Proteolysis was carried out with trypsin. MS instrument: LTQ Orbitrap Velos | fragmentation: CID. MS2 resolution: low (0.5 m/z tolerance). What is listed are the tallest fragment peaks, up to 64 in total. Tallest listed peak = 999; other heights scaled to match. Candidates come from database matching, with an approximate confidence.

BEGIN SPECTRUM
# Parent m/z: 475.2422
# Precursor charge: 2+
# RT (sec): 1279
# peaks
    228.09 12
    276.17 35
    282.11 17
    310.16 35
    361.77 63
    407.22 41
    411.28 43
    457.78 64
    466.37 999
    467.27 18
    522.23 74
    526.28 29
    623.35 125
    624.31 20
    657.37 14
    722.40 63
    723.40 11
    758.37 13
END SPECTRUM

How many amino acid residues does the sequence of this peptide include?
Residue count: 8.

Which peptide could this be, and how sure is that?
QVVTDMTR
Chance of being right: 0.99

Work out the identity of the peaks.
ion	m/z
b2	228.09
y2	276.17
b3-NH3	310.16
y6++	361.77
y3	407.22
precursor-H2O++	466.37
y4	522.23
b5-NH3	526.28
y5	623.35
y5 13C	624.31
y6	722.40
y6 13C	723.40
b7-NH3	758.37

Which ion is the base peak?
Identity of m/z 466.37: precursor-H2O++ - the whole peptide after loss of water.

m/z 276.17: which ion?
m/z 276.17 is due to y2, that is, the last 2 residues (TR), charge 1+.